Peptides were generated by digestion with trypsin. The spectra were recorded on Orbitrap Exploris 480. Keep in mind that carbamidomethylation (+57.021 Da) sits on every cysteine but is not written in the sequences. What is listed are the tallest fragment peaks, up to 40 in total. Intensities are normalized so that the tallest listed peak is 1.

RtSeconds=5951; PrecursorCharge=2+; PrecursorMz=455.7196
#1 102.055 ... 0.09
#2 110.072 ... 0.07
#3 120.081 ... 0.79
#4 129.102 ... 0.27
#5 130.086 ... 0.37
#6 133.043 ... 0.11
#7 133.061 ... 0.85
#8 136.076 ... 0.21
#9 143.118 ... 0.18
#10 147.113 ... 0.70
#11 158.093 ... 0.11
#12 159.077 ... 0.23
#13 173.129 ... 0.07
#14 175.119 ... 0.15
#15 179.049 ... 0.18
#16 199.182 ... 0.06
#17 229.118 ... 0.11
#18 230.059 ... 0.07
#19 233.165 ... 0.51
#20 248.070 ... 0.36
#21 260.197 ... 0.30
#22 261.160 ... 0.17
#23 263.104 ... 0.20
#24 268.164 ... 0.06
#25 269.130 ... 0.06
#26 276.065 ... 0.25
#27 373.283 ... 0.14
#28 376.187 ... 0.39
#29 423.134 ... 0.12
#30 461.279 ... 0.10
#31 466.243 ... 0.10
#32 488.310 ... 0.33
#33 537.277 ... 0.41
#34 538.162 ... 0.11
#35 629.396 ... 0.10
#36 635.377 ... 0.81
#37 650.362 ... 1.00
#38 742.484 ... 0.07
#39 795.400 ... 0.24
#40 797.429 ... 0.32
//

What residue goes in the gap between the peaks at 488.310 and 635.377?
The observed gap, 147.067, agrees with the residue mass of phenylalanine (F), 147.068.

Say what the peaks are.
{"F immonium": 120.08, "y1-18": 129.10, "y1-17": 130.09, "C(cam) immonium": 133.04, "y1": 147.11, "int. DL": 229.12, "a2": 248.07, "y2": 260.20, "int. FD": 263.10, "b2": 276.07, "y3": 373.28, "int. FDL": 376.19, "b3": 423.13, "y4": 488.31, "b4": 538.16, "y5": 635.38, "y6": 795.40}

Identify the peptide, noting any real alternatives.
N[+0.9840]CFDLIK (high, 99%)

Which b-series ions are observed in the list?
b2, b3 and b4.

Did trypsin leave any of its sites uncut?
There are none.

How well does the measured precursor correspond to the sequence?
The calculated m/z comes out at 455.7206, for an error of -2.1 ppm.

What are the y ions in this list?
y1, y2, y3, y4, y5 and y6.